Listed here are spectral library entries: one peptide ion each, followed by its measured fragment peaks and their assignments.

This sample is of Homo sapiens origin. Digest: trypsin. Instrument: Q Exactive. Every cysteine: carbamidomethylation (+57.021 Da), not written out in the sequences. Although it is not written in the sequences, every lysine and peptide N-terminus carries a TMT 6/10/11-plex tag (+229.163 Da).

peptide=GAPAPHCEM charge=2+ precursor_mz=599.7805
MZ 110.0711; rel 15; annotation imm H
MZ 116.0162; rel 1
MZ 133.0428; rel 5; annotation imm C(cam)
MZ 150.0581; rel 1; annotation y1
MZ 155.0925; rel 2
MZ 162.1022; rel 1
MZ 166.0608; rel 3
MZ 171.0760; rel 1
MZ 173.1493; rel 1
MZ 175.1187; rel 5
MZ 186.1528; rel 1
MZ 199.0533; rel 2
MZ 199.0710; rel 3
MZ 207.1237; rel 10; annotation int(PH-CO)
MZ 228.1441; rel 4
MZ 230.1698; rel 9; annotation tag ion
MZ 235.1185; rel 13; annotation int(PH)
MZ 259.1962; rel 2; annotation a1
MZ 261.0899; rel 2; annotation y2-H2O
MZ 262.0851; rel 7; annotation int(CE-CO)
MZ 263.6626; rel 1
MZ 272.0697; rel 1; annotation int(CE-H2O)
MZ 287.1910; rel 6; annotation b1
MZ 290.0800; rel 4; annotation int(CE)
MZ 298.0962; rel 3; annotation int(HC)
MZ 312.1888; rel 2
MZ 330.2332; rel 10; annotation a2
MZ 357.7156; rel 1
MZ 358.2280; rel 32; annotation b2
MZ 366.7207; rel 5
MZ 371.7133; rel 1; annotation b6-H2O(2+)
MZ 380.7180; rel 5; annotation b6(2+)
MZ 389.2306; rel 3
MZ 395.1483; rel 2; annotation int(PHC)
MZ 411.2908; rel 4
MZ 415.2291; rel 2
MZ 421.1200; rel 1; annotation y3-H2O
MZ 439.1313; rel 2; annotation y3
MZ 446.7364; rel 1
MZ 455.2808; rel 11; annotation b3
MZ 498.3228; rel 26; annotation a4
MZ 524.1905; rel 1; annotation int(PHCE)
MZ 525.3145; rel 1
MZ 526.3178; rel 100; annotation b4
MZ 576.1891; rel 2; annotation y4
MZ 579.2968; rel 2
MZ 579.3803; rel 4
MZ 586.1724; rel 1
MZ 620.2985; rel 1
MZ 623.3696; rel 4; annotation b5
MZ 673.2397; rel 2; annotation y5
MZ 732.4346; rel 4; annotation a6
MZ 760.4266; rel 2; annotation b6
MZ 1044.4644; rel 1
Confidence: very high

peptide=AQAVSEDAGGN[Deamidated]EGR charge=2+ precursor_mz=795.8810
MZ 112.0866; rel 10; annotation imm R-NH3
MZ 115.0863; rel 10
MZ 116.0704; rel 11
MZ 158.0920; rel 35; annotation y1-NH3
MZ 159.0760; rel 5; annotation int(DA-CO)
MZ 172.1079; rel 9; annotation int(QA-CO)
MZ 173.0915; rel 4
MZ 175.1186; rel 44; annotation y1
MZ 176.1595; rel 10
MZ 187.0710; rel 5; annotation int(DA)
MZ 188.1590; rel 18
MZ 200.1024; rel 6; annotation int(QA)
MZ 215.1134; rel 17; annotation y2-NH3
MZ 217.0816; rel 6; annotation int(SE)
MZ 230.0769; rel 6; annotation int(GGN[Deamidated])
MZ 230.1697; rel 99; annotation tag ion
MZ 232.1398; rel 54; annotation y2
MZ 245.0761; rel 5; annotation int(ED)
MZ 273.2116; rel 40; annotation a1
MZ 283.1393; rel 4
MZ 301.1132; rel 7; annotation int(DAGG)
MZ 301.2066; rel 48; annotation b1
MZ 317.2011; rel 5
MZ 318.2332; rel 6
MZ 326.1456; rel 7
MZ 332.1081; rel 11; annotation int(SED)
MZ 343.1714; rel 8; annotation y3-H2O
MZ 344.1566; rel 5; annotation y3-NH3
MZ 359.1194; rel 5; annotation int(GGN[Deamidated]E)
MZ 361.1820; rel 95; annotation y3
MZ 371.1670; rel 4
MZ 401.2702; rel 19; annotation a2
MZ 429.2647; rel 71; annotation b2
MZ 441.1729; rel 5
MZ 457.2506; rel 6
MZ 459.1831; rel 5; annotation y4-NH3
MZ 472.3070; rel 23; annotation a3
MZ 500.3018; rel 65; annotation b3
MZ 516.2047; rel 4; annotation y5-NH3
MZ 533.2314; rel 5; annotation y5
MZ 571.3754; rel 13; annotation a4
MZ 573.2249; rel 4; annotation y6-NH3
MZ 590.2498; rel 9; annotation y6
MZ 599.3701; rel 43; annotation b4
MZ 644.2620; rel 6; annotation y7-NH3
MZ 661.2877; rel 100; annotation y7
MZ 668.3909; rel 5; annotation b5-H2O
MZ 686.4020; rel 14; annotation b5
MZ 776.3148; rel 15; annotation y8
MZ 787.4510; rel 5; annotation a6
MZ 815.4429; rel 12; annotation b6
MZ 930.4697; rel 39; annotation b7
MZ 992.3889; rel 19; annotation y10
MZ 1001.5114; rel 6; annotation b8
MZ 1091.4569; rel 10; annotation y11
MZ 1162.4934; rel 10; annotation y12
MZ 1230.5784; rel 11; annotation b11
MZ 1273.5283; rel 6; annotation y13-NH3
MZ 1290.5548; rel 4; annotation y13
MZ 1361.5896; rel 9
MZ 1415.6095; rel 7
MZ 1416.6117; rel 7
MZ 1432.6245; rel 16
MZ 1433.6240; rel 26
Confidence: very high